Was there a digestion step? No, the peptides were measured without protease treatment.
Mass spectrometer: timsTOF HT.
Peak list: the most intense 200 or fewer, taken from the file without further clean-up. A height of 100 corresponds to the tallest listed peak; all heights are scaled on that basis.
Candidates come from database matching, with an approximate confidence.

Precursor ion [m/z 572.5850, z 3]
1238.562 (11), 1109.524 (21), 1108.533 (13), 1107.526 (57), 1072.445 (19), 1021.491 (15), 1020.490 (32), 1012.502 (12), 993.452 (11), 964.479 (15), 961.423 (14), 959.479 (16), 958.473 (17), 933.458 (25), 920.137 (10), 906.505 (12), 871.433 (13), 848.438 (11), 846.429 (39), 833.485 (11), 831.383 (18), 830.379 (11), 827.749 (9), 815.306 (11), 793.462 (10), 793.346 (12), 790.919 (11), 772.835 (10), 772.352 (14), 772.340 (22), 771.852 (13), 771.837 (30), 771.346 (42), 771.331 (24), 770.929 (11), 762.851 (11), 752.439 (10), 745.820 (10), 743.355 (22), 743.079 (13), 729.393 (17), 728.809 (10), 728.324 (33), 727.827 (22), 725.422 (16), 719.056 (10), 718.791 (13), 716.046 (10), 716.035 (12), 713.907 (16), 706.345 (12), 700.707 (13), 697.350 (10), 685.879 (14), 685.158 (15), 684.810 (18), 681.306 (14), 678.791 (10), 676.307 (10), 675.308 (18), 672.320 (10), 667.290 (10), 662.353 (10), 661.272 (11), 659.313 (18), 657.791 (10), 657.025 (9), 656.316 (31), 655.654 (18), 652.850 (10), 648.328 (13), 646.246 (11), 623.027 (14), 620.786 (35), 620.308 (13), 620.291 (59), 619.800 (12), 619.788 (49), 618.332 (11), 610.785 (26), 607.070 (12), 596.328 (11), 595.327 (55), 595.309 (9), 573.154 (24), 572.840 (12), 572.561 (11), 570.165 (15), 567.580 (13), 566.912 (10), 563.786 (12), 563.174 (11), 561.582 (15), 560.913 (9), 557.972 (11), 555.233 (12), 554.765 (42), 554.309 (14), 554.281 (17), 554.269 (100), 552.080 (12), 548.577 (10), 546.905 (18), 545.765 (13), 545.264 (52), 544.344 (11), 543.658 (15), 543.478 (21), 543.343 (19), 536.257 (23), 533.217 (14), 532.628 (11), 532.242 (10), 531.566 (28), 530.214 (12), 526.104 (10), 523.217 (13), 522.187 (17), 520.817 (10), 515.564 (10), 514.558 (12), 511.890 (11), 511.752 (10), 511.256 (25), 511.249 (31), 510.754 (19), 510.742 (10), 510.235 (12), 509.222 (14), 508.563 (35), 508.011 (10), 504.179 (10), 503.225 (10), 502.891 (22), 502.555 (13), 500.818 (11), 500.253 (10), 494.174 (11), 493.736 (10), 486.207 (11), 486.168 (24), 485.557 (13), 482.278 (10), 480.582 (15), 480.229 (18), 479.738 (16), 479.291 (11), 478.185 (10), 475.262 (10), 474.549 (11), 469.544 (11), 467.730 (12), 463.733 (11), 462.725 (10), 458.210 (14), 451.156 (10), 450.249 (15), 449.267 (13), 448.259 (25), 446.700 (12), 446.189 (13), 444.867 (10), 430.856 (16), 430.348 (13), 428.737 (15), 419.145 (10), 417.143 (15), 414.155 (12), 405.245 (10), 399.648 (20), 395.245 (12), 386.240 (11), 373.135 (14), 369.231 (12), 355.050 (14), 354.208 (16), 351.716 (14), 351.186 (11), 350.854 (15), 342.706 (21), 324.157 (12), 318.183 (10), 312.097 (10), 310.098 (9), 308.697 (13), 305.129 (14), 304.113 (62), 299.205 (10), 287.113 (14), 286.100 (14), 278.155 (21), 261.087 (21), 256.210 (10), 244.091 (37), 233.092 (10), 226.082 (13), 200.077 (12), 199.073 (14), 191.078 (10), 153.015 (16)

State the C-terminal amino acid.
M, methionine.

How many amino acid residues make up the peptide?
It contains 17 residues.

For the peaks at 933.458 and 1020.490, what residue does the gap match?
Here the gap is 87.032, a match for serine (S) with its residue mass of 87.032.

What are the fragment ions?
[(278.155, "y2"), (448.259, "y4"), (595.327, "y5"), (846.429, "y8"), (933.458, "y9"), (1020.490, "y10"), (510.754, "y10++"), (1107.526, "y11"), (554.269, "y11++"), (1238.562, "y12"), (619.788, "y12++"), (727.827, "y14++"), (771.346, "y15++"), (478.185, "b5"), (545.264, "y11-H2O++"), (610.785, "y12-H2O++"), (675.308, "y13-H2O++"), (244.091, "b3-H2O"), (566.912, "precursor-NH3+++"), (304.113, "int. SSE"), (318.183, "int. FGL"), (449.267, "y4 iso1"), (545.765, "y11-H2O++ iso1"), (554.765, "y11++ iso1"), (596.328, "y5 iso1"), (620.291, "y12++ iso1"), (728.324, "y14++ iso1"), (771.852, "y15++ iso1"), (772.352, "y15++ iso2"), (1021.491, "y10 iso1"), (1108.533, "y11 iso1")]

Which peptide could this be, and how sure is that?
SSSSEMSSSGGHFGLKM
P(correct): 0.99
Lower-ranked matches: none

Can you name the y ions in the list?
y2, y4, y5, y8, y9, y10, y11, y12, y14 and y15.

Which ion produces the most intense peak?
Peak at m/z 554.269, assigned y11++: the last 11 residues (SSSGGHFGLKM), charge 2+.